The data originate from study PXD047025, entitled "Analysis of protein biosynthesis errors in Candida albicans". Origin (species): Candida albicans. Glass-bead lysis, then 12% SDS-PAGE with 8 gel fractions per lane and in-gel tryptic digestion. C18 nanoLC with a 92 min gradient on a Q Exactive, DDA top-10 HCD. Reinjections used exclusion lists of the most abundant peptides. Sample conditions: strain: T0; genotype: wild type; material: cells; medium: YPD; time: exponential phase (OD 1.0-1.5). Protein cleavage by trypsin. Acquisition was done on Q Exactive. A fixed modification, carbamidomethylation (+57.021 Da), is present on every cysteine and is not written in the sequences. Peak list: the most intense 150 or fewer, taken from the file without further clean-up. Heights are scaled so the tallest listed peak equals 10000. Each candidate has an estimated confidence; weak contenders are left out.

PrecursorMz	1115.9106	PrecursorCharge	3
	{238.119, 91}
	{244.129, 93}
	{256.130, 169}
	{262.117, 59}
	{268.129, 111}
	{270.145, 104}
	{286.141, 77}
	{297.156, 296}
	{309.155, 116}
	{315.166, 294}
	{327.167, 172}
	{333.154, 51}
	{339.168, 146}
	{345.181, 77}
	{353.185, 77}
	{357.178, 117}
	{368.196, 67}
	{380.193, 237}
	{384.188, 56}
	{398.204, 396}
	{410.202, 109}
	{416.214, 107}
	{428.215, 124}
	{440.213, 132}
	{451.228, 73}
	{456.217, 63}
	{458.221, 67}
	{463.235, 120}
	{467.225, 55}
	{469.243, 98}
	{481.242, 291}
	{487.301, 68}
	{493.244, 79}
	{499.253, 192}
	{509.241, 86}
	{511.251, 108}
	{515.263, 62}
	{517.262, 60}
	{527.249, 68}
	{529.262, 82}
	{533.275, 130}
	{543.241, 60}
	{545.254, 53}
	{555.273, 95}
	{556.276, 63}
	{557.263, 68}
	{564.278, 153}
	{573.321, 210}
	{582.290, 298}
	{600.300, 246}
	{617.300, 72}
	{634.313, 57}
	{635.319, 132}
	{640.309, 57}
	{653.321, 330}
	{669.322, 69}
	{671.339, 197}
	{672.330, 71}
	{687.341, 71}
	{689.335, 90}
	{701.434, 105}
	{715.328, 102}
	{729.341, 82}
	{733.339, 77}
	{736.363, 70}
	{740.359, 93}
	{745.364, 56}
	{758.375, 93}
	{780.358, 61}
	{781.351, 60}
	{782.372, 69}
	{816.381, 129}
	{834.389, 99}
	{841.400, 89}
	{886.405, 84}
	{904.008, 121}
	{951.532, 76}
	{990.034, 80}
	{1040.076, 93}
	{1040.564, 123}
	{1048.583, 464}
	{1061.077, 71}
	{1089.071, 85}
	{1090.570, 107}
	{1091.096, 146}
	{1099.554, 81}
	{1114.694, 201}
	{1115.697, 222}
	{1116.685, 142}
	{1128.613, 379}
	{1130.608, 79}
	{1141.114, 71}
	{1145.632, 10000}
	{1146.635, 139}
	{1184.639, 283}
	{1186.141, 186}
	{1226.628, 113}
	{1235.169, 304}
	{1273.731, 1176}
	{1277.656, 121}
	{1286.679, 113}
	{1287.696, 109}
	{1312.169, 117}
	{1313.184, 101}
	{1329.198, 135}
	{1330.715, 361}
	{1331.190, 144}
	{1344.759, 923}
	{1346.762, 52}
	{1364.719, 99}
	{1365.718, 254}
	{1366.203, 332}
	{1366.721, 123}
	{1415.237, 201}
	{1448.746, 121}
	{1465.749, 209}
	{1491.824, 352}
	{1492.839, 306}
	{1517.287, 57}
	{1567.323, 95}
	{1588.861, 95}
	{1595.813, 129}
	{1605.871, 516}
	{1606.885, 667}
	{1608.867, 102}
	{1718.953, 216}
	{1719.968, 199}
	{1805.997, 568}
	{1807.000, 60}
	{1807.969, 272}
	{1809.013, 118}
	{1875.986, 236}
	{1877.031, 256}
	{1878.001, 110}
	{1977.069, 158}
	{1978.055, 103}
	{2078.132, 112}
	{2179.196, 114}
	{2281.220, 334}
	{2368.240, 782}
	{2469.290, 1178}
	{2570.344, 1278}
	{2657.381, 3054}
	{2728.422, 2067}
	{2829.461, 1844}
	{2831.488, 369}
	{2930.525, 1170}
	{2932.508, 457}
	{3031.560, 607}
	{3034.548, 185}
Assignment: AAATTTTASTTSTTTTASLNFAKPPSYTLAQLR 0.99
Modified residues: none | Elemental formula: C144H237N39O52 | Calculated mass: 3344.7100 Da | Bond coverage: 23 of 32 | From protein: Large ribosomal subunit protein uL4m (YML6, A0A1D8PQQ9) | Location: 18-50 | Species: Candida albicans
Peak assignments: 487.30 = y_4+, 701.43 = y_6+ +TL, 951.53 = y_8+ +SY, 1048.58 = y_9+ +P, 1145.63 = y_10+ +P, 573.32 = y_10++, 1273.73 = y_11+ +K, 1344.76 = y_12+ +A, 1491.82 = y_13+ +F, 1605.87 = y_14+ +N, 1718.95 = y_15+ +L, 1806.00 = y_16+ +S, 1877.03 = y_17+ +A, 1040.08 = y_19++ +TT, 2281.22 = y_21+ +TT, 1141.11 = y_21++, 2368.24 = y_22+ +S, 1184.64 = y_22++, 2469.29 = y_23+ +T, 1235.17 = y_23++, 2570.34 = y_24+ +T, 2657.38 = y_25+ +S, 1329.20 = y_25++, 2728.42 = y_26+ +A, 1364.72 = y_26++, 2829.46 = y_27+ +T, 1415.24 = y_27++, 2930.53 = y_28+ +T, 3031.56 = y_29+ +T, 315.17 = b_4+, 416.21 = b_5+ +T, 517.26 = b_6+ +T, 689.34 = b_8+ +TA, 1465.75 = b_30++, 1128.61 = y_10-NH3+, 1588.86 = y_14-NH3+, 1226.63 = y_23-NH3++, 297.16 = b_4-H2O+, 398.20 = b_5-H2O+, 499.25 = b_6-H2O+, 600.30 = b_7-H2O+, 671.34 = b_8-H2O+, 758.38 = b_9-H2O+, 244.13 = internal-AAT, 262.12 = internal-NF, 333.15 = internal-NFA, 1146.64 = y_10+ iso1, 1492.84 = y_13+ iso1, 1606.89 = y_14+ iso1, 1719.97 = y_15+ iso1, 1807.00 = y_16+ iso1